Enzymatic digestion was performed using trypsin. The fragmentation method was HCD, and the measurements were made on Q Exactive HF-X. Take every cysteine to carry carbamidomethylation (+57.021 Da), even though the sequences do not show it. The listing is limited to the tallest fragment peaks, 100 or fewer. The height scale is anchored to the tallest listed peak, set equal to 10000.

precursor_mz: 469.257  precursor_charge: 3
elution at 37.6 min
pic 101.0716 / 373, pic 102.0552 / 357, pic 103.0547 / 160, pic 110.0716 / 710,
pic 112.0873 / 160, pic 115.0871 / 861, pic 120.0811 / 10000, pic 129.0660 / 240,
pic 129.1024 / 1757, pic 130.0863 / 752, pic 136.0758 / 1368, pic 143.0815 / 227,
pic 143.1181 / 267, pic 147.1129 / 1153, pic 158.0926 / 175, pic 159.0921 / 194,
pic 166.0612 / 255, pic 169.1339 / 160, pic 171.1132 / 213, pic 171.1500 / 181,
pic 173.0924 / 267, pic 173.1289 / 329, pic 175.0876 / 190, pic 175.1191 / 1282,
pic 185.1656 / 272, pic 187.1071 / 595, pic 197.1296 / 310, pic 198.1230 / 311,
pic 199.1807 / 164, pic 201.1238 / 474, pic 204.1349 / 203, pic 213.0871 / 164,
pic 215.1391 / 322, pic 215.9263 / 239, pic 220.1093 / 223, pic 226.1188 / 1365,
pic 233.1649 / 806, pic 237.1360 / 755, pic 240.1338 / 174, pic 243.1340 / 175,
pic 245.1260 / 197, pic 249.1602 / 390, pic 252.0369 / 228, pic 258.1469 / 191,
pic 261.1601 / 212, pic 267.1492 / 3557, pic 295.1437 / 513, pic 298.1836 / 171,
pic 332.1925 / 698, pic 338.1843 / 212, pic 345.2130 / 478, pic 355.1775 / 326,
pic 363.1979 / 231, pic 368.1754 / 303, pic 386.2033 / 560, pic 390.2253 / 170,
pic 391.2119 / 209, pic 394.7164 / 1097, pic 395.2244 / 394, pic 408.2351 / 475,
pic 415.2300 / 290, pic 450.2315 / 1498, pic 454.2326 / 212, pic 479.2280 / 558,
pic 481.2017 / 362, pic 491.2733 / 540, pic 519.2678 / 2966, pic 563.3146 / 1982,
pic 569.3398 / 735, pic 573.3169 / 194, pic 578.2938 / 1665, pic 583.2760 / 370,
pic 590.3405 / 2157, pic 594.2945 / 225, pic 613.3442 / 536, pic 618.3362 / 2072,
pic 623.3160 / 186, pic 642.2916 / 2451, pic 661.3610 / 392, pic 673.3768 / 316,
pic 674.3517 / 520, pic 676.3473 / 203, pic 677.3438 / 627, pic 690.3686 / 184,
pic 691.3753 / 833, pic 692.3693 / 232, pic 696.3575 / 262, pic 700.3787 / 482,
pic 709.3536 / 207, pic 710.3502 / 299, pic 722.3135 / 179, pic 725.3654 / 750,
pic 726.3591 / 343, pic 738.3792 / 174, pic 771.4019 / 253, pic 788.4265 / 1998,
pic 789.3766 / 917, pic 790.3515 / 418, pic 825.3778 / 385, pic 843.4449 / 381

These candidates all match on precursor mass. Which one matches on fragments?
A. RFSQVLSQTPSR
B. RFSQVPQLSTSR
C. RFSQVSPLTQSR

Answer: B
Series b and y, matched ions: 6 for A, 11 for B and 6 for C.

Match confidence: 0.99
Fragment assignments: {"101.0716": "Imm-Q", "112.0873": "Imm-R-NH3", "120.0811": "Imm-F", "158.0926": "y1-NH3", "175.1191": "y1", "245.1260": "y2-NH3", "363.1979": "y3", "386.2033": "y7-NH3^2", "391.2119": "b3", "394.7164": "y7^2", "450.2315": "y4", "491.2733": "a4", "519.2678": "b4", "563.3146": "y5", "590.3405": "a5", "618.3362": "b5", "674.3517": "y6-NH3", "691.3753": "y6", "771.4019": "y7-NH3", "788.4265": "y7", "843.4449": "b7"}